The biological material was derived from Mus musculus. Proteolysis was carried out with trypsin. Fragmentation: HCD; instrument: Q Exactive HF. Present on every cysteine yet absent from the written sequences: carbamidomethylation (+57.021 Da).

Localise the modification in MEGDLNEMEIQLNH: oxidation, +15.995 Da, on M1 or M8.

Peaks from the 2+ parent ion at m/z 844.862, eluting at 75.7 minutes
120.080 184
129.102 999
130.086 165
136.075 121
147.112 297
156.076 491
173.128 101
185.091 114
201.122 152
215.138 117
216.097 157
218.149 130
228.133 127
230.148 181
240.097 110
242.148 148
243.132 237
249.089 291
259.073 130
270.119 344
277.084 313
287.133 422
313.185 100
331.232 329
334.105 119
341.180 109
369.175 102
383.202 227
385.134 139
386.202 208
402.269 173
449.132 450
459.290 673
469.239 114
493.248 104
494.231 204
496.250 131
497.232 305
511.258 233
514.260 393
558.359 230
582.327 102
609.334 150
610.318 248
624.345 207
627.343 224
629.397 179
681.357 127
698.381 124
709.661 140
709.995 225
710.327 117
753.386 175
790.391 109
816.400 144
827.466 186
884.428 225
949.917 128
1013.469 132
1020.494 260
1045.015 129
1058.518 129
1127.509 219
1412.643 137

It is on M1, making the peptide M(ox)EGDLNEMEIQLNH. Fits M1, not M8: b2 at 277.084, b4 at 449.132 and y7 at 884.428.

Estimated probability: 0.99
Annotated peaks: 156.076 -> y1, 249.089 -> a2, 259.073 -> b2-H2O, 270.119 -> y2, 277.084 -> b2, 334.105 -> b3, 383.202 -> y3, 385.134 -> b4-CH4SO, 449.132 -> b4, 493.248 -> y4-H2O, 494.231 -> y4-NH3, 511.258 -> y4, 624.345 -> y5, 753.386 -> y6, 884.428 -> y7, 1013.469 -> y8, 1127.509 -> y9, 1412.643 -> y12